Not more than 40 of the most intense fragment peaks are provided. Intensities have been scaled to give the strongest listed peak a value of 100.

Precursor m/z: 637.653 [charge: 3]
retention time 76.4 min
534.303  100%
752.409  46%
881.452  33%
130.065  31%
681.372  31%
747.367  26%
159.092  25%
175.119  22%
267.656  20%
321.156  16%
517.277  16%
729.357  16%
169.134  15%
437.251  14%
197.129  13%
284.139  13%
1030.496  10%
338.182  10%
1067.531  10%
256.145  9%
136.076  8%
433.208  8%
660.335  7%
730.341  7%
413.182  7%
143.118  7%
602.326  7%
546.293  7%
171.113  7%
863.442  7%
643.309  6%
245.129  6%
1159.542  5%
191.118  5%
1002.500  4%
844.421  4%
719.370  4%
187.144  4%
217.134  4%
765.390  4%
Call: (ac)-KFDLNSPWEAFPVYR, 99%
Molecular formula: C92H127N21O24 | Theoretical neutral mass: 1909.9363 Da | Backbone bonds with an ion: 13 of 14
Marked peaks:
imm. Y	136.076
a1	143.118
imm. W	159.092
internal PV-CO	169.134
b1	171.113
y1	175.119
internal PV	197.129
internal FP-CO	217.134
internal FP	245.129
internal PW-CO	256.145
y4^2+	267.656
internal PW	284.139
y2-NH3	321.156
y2	338.182
internal PWE	413.182
b3	433.208
y3	437.251
y4-NH3	517.277
y4	534.303
b4	546.293
b5-NH3	643.309
b5	660.335
y5	681.372
a6	719.370
b6-H2O	729.357
b6-NH3	730.341
b6	747.367
y6	752.409
b7	844.421
y7-H2O	863.442
y7	881.452
a8	1002.500
b8	1030.496
y8	1067.531
b9	1159.542

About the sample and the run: The origin of the sample is Homo sapiens. Proteins were proteolysed with trypsin. Ions fragmented via HCD.